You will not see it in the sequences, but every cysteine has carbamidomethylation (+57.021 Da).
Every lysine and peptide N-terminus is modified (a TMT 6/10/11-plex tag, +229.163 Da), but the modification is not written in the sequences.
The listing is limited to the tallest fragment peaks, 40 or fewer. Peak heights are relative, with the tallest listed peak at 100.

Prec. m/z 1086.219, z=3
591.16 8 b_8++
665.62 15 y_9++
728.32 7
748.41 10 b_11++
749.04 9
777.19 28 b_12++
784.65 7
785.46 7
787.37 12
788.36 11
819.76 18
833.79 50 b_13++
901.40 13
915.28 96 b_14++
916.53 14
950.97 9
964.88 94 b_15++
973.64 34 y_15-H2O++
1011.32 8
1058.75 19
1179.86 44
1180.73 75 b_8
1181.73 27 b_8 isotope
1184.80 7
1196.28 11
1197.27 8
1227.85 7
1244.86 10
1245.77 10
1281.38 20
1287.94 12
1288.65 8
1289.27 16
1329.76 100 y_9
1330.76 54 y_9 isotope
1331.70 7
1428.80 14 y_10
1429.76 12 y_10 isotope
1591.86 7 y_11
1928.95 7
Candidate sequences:
1) VTSTDHYFLSDGLYVPEDQLENQK - 90%
Modified residues: only the fixed ones
Elemental formula: C140[13C]8H224N32[15N]2O48
Intensity explained: 67%
Backbone bonds with an ion: 6 of 23
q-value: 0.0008
Protein match: UPF0489 protein C5orf22 (C5orf22, Q49AR2)
Measured neutral mass: 3255.635 Da

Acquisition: Biological source: Homo sapiens. Sample conditions: run type: fraction series; strain: Jurkat; material: cells; health: T-cell acute lymphoblastic leukemia cell line; time: 4 hours; tmt channels: vehicle (DMSO) x3, ALV1 1 µM, ALV2 1 µM; fraction: 23. The peptides come from proteins digested with trypsin. How were the spectra acquired? On Orbitrap Fusion Lumos, using CID. Low-resolution MS/MS; allow 0.5 m/z on fragment masses.